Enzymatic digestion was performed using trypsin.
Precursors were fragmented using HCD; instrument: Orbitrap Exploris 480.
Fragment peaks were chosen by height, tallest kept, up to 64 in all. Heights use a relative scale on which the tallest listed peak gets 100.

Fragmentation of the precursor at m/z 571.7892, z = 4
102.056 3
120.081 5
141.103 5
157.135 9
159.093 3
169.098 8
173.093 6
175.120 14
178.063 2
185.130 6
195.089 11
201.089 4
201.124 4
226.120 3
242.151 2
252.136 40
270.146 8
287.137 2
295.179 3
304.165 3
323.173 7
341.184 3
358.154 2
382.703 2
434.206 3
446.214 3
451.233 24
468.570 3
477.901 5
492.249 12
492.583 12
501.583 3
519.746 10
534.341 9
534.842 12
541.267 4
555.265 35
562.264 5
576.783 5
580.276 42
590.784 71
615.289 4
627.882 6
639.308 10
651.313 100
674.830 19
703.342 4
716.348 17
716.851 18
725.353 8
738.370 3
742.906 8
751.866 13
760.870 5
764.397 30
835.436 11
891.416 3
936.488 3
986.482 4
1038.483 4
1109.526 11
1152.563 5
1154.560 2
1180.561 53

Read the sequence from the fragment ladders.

With m/z 571.7892 and charge 4+, the precursor has a neutral mass of 2283.128 Da.

The y ions, taken from the C-terminus, build up from water plus a proton (19.018):
y1 175.120: +156.102 = R
y2 304.165: +129.045 = E
y3 451.233: +147.068 = F
y4 580.276: +129.043 = E
y5 651.313: +71.037 = A
y6 764.397: +113.084 = L/I
y7 835.436: +71.039 = A
y8 936.488: +101.052 = T
Last y ion to MH+: 1347.65 = an unread stretch

The b ladder begins at 1.007 (a proton) and is read from the N-terminus:
b2 195.089: +194.082 = a gap that fits G + H (order open)
b3 358.154: +163.065 = Y
b(n) 891.416: +533.262 = an unread stretch
b(n) 1038.483: +147.067 = F
b(n) 1109.526: +71.043 = A
b(n) 1180.561: +71.035 = A

Between the cleavages of b 1180.561 and y 936.488, by the precursor mass: 168.09 = a gap that fits A + P (order open)

From these steps alone: [194.082]Y[533.262]FAA[168.09]TALAEFER. Mass does not tell L from I, so L stands for either.

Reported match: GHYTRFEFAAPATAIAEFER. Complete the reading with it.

194.082: GH, 194.080 by calculation
533.262: TRFE, 533.260 by calculation
168.09: PA, 168.090 by calculation
Total: 2283.107 Da calculated, 2283.128 Da from the precursor.

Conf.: firm, 99%
Annotated peaks: 102.056 imm E; 120.081 imm F; 141.103 AP-CO internal; 157.135 AI-CO internal; 169.098 AP internal; 173.093 AT internal; 175.120 y1; 185.130 AI internal; 195.089 b2; 201.089 AE internal; 226.120 y3++; 252.136 PAT-H2O internal; 270.146 PAT internal; 287.137 y2-NH3; 304.165 y2; 341.184 APAT internal; 358.154 b3; 382.703 y6++; 434.206 y3-NH3; 446.214 b7++; 451.233 y3; 519.746 b8++; 555.265 b9++; 562.264 y4-H2O; 580.276 y4; 590.784 b10++; 639.308 b11++; 651.313 y5; 674.830 b12++; 716.348 b13-H2O++; 716.851 b13-H2O++ isotope; 725.353 b13++; 751.866 b14-H2O++; 760.870 b14++; 764.397 y6; 835.436 y7; 891.416 b7; 936.488 y8; 1038.483 b8; 1109.526 b9; 1152.563 a10; 1180.561 b10